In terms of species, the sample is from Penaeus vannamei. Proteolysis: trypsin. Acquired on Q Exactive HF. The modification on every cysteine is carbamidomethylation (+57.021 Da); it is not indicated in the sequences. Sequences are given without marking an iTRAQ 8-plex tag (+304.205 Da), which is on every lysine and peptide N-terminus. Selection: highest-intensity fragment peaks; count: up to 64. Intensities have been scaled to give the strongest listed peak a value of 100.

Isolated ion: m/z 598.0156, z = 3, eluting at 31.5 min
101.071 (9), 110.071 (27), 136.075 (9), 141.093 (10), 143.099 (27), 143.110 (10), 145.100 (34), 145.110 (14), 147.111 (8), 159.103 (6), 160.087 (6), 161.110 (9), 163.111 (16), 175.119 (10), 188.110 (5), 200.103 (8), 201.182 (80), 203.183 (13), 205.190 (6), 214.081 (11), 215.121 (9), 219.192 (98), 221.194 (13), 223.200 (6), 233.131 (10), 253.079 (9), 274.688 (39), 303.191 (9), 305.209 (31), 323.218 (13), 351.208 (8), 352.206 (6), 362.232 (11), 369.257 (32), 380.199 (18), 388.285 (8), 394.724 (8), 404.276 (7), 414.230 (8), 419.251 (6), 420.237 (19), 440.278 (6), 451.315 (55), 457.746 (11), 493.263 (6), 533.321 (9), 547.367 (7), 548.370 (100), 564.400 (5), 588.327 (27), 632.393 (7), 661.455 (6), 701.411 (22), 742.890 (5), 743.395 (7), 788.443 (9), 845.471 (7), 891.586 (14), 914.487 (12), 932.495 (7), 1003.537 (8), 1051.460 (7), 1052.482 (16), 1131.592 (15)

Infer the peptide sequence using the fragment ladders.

From precursor m/z 598.0156 and charge 3+, the neutral mass comes to 1791.025 Da.

y ladder as read from the C-terminus, with water plus a proton (19.018) as the base:
y1 451.315: +432.297 = K(+304.21)
y2 548.370: +97.055 = P
y3 661.455: +113.085 = L/I
End of the y ladder to MH+: 1130.58 = a stretch of undetermined residues

b ladder from the N-terminus, baseline proton = 1.007:
b1 362.232: +361.225 = G with the terminal +304.21
b3 588.327: +226.095 = maybe E + P; order not shown
b4 701.411: +113.084 = L/I
b5 788.443: +87.032 = S
b6 845.471: +57.028 = G
b7 932.495: +87.024 = S
b8 1003.537: +71.042 = A
b9 1131.592: +128.055 = Q
Remainder from the last b ion to MH+ minus water: 642.43 = a stretch of undetermined residues

What the steps support is G[226.095]LSGSAQLPK; they leave the rest open. Read L as L or I.

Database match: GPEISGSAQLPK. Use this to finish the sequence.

PE accounts for the 226.095 gap (calc. 226.095).
The whole peptide comes to 1791.035 Da, against 1791.025 measured.

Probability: 99%
Labelled peaks: Q immonium at 101.071, y(2)++ at 274.688, tag ion at 305.209, b(1) at 362.232, y(1) at 451.315, y(2) at 548.370, b(3) at 588.327, y(3) at 661.455, b(4) at 701.411, b(5) at 788.443, b(6) at 845.471, b(7)-H2O at 914.487, b(7) at 932.495, b(8) at 1003.537, b(9) at 1131.592